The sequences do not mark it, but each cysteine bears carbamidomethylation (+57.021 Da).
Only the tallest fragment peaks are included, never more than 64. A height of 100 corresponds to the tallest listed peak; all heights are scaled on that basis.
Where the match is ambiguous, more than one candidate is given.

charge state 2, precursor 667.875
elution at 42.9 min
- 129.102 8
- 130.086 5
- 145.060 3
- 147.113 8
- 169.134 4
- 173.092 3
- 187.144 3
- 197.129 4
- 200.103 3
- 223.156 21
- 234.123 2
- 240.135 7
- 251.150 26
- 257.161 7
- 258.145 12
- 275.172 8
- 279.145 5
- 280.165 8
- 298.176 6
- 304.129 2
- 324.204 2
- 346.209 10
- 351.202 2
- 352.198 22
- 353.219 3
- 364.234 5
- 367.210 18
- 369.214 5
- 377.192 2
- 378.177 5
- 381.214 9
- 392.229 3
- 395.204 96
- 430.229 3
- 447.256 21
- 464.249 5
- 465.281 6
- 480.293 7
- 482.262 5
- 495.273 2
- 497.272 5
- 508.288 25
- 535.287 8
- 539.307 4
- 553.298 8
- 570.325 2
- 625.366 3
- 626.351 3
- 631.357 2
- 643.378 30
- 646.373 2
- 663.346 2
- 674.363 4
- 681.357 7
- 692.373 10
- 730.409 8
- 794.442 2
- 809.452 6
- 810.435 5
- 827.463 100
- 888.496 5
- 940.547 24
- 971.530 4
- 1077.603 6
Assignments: y1-H2O at 129.10 | y1-NH3 at 130.09 | b1 at 145.06 | y1 at 147.11 | internal PV-CO at 169.13 | internal TA at 173.09 | internal PV at 197.13 | internal AQ at 200.10 | internal IH-CO at 223.16 | b2-H2O at 240.14 | internal IH at 251.15 | y2-H2O at 257.16 | b2 at 258.15 | y2 at 275.17 | internal LPS-H2O at 280.17 | internal LPS at 298.18 | y3 at 346.21 | internal IHL at 364.23 | a3 at 367.21 | internal PVTA at 369.21 | b3-H2O at 377.19 | internal PSPV at 381.21 | b3 at 395.20 | y4-NH3 at 430.23 | y4 at 447.26 | a4 at 480.29 | internal PSPVT at 482.26 | b9++ at 495.27 | internal PVTAQ at 497.27 | b4 at 508.29 | y10++ at 539.31 | internal PSPVTA at 553.30 | y6-H2O at 625.37 | y6-NH3 at 626.35 | y6 at 643.38 | b6-H2O at 674.36 | b6 at 692.37 | y7 at 730.41 | y8-H2O at 809.45 | y8-NH3 at 810.44 | y8 at 827.46 | b8 at 888.50 | y9 at 940.55 | b9-H2O at 971.53 | y10 at 1077.60
Best candidate: [Carbamyl]-TIHLPSPVTAQK (confidence 99%)
PTMs: carbamylation on the N-terminus; Cleavages seen: 10 of 11; Precursor neutral mass: 1333.735 Da

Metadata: In terms of species, the sample is from Homo sapiens. MS/MS fragmentation: HCD.